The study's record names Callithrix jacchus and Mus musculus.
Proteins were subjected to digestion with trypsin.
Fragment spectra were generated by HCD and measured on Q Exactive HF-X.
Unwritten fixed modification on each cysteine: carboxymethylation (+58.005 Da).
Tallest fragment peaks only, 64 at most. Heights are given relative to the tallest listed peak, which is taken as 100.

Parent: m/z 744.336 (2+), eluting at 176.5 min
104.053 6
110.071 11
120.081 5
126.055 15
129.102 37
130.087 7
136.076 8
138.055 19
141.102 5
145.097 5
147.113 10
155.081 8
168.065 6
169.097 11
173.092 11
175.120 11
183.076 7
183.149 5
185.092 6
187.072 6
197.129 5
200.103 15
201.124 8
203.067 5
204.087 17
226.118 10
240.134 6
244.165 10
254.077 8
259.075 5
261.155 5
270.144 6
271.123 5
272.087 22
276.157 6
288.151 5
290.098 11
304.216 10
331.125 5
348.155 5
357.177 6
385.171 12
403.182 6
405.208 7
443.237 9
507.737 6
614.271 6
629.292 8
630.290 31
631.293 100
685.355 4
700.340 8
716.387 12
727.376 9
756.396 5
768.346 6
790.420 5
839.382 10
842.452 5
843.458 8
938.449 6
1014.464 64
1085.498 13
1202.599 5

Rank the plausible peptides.
DSSLAPCALEGNPR
Confidence: very likely, 90%

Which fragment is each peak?
m/z 175.120: y1
m/z 203.067: b2
m/z 272.087: b3-H2O
m/z 290.098: b3
m/z 385.171: b4-H2O
m/z 403.182: b4
m/z 443.237: y4
m/z 507.737: y9^2+
m/z 685.355: y6
m/z 756.396: y7
m/z 1014.464: y9
m/z 1085.498: y10

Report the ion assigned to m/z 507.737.
Assignment for m/z 507.737: y9^2+, i.e. the last 9 residues (PCALEGNPR), charge 2+.

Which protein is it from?
RELT like 2 (RELL2, A0A2R8M989, Callithrix jacchus), residues 244 to 257.

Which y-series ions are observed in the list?
y1, y4, y6, y7, y9 and y10.

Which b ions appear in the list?
b2, b3 and b4.